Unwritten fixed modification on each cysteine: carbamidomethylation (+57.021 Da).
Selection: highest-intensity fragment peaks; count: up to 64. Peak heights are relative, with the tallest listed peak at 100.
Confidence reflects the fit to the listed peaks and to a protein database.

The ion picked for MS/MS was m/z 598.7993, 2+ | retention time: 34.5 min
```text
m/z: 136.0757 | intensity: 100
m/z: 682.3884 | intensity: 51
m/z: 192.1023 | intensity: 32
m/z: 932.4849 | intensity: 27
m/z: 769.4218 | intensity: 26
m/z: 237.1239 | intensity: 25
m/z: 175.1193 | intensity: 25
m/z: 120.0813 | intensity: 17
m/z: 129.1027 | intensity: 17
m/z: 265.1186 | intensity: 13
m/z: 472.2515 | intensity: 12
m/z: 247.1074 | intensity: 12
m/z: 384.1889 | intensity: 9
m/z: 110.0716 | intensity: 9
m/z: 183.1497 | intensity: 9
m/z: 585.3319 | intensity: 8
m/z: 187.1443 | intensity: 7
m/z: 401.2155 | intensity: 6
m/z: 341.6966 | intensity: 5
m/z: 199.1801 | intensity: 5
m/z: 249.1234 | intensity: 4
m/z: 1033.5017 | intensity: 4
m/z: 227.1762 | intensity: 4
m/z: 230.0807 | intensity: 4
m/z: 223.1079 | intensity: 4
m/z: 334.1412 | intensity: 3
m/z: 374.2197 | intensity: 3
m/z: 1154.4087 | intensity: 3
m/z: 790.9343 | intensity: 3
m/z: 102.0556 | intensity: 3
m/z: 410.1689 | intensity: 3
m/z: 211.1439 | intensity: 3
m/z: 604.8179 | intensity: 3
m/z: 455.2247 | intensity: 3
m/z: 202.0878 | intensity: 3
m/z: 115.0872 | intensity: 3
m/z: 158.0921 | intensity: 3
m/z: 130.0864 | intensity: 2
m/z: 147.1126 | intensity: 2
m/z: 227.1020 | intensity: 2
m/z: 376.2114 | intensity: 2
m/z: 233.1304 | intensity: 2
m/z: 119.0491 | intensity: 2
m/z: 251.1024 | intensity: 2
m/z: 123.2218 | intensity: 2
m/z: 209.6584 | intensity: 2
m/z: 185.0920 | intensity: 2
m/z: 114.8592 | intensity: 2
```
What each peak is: 175.12: y1, 401.22: y3, 472.25: y4, 585.33: y5, 682.39: y6, 341.70: y6++, 769.42: y7, 932.48: y8, 265.12: b2, 158.09: y1-NH3, 384.19: y3-NH3, 455.22: y4-NH3, 376.21: y7-H2O++, 247.11: b2-H2O, 410.17: b3-H2O, 237.12: a2, 183.15: internal PI-CO, 185.09: internal SP, 211.14: internal PI, 223.11: internal YS-CO, 227.10: internal PE, 251.10: internal YS, 102.06: imm E, 136.08: imm Y
Match: YTYSPIAPER (very likely, 90%)
Calculated monoisotopic mass: 1195.5873 Da
Explained intensity: 72%
Backbone bonds with an ion: 7 of 9
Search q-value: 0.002
Protein: Elongation factor G (fusA-1, S6A309)
Observed mass: 1195.584 Da

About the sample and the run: Conditions of this sample: organism: Treponema pedis; material: cell pellet. The digesting enzyme was trypsin. Measurements were performed with Q Exactive as the instrument.